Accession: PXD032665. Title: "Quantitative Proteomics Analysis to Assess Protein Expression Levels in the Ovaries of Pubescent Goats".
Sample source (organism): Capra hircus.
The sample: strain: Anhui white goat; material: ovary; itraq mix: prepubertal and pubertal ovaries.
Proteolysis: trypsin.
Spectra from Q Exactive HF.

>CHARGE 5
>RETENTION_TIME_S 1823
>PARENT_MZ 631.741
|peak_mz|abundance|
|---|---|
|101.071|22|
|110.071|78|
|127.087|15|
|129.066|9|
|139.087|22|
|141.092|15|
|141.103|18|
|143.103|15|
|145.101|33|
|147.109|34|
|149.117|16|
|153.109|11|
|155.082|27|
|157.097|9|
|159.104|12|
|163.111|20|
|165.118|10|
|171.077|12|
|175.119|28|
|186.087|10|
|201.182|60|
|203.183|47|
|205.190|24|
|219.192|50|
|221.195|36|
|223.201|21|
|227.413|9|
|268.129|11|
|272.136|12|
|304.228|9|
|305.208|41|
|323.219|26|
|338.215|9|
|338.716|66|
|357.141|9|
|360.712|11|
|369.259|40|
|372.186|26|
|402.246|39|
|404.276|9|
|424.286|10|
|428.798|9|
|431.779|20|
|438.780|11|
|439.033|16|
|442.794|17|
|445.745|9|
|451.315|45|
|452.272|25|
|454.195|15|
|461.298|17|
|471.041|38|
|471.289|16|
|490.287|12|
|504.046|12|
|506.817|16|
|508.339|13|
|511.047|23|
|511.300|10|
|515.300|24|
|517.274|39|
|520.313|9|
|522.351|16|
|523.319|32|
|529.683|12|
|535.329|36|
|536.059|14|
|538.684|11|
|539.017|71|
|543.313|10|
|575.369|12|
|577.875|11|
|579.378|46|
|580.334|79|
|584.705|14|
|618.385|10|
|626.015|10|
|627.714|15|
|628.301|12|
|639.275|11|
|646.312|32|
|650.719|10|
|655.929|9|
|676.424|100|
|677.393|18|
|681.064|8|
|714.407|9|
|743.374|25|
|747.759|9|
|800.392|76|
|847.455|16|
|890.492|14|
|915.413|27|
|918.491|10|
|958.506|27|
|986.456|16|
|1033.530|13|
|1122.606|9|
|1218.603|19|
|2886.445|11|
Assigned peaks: 175.119 = y1, 402.246 = y3, 517.274 = y4, 646.312 = y5, 743.374 = y6, 372.186 = y6++, 800.392 = y7, 915.413 = y8, 986.456 = y9, 369.259 = b1++, 442.794 = b2++, 506.817 = b3++, 535.329 = b4++, 539.017 = b6+++, 584.705 = b7+++, 627.714 = b8+++, 681.064 = b9+++, 918.491 = b16+++, 272.136 = y2-NH3, 628.301 = y5-H2O, 101.071 = Q immonium, 110.071 = H immonium
Possible identities:
  (+304.21)-K(+304.21)FQGIK(+304.21)HEC(+57.02)QAN(+0.98)GPEDLNR | firm, 99%
Chemical formula: C115[13C]21H220N39[15N]3O41S | Backbone bonds with an ion: 16 of 18 | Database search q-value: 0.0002 | Precursor neutral mass: 3153.669 Da | Order not shown by the fragments: I5-K6, L17-N18